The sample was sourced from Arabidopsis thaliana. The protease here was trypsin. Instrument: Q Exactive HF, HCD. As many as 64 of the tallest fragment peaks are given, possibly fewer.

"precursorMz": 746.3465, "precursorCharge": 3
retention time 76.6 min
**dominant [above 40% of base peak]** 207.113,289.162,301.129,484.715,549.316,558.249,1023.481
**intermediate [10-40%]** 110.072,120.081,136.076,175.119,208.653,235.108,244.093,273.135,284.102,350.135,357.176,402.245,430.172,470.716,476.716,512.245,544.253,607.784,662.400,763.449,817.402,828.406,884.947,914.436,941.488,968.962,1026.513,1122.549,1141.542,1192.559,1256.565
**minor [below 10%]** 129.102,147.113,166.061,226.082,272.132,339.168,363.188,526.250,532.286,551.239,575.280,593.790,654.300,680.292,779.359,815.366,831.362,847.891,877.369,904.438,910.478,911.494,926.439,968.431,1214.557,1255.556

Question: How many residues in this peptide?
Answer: 20 residues.

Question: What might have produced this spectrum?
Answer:
1. YHEISGSGHFVPFVEGMTDK (prob. 0.99)

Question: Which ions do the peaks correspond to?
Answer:
ion	m/z
y9	1023.481
b2	301.129
b9++	484.715
b10++	558.249
b11++	607.784
imm(F)	120.081
b3	430.172
imm(H)	110.072
y18++	968.962
y10	1122.549
y9++	512.245
imm(Y)	136.076
a2	273.135
y6	680.292
y1	147.113
y7	779.359
b9	968.431
y3	363.188
y17++	904.438
b8	831.362
y16++	847.891
y1-H2O	129.102
b11	1214.557
b4++	272.132

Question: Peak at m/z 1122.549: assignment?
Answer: What appears at m/z 1122.549 is y10, namely the last 10 residues (VPFVEGMTDK), charge 1+.

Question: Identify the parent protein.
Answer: Alpha/beta-Hydrolases superfamily protein (At3g48410, A0A1I9LMU3), residues 388 to 407; the same sequence is also encoded elsewhere (other genes: 5).

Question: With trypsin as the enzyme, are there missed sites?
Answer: Missed cleavages: none.

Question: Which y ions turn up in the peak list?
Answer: y1, y3, y6, y7, y9, y10, y16, y17 and y18.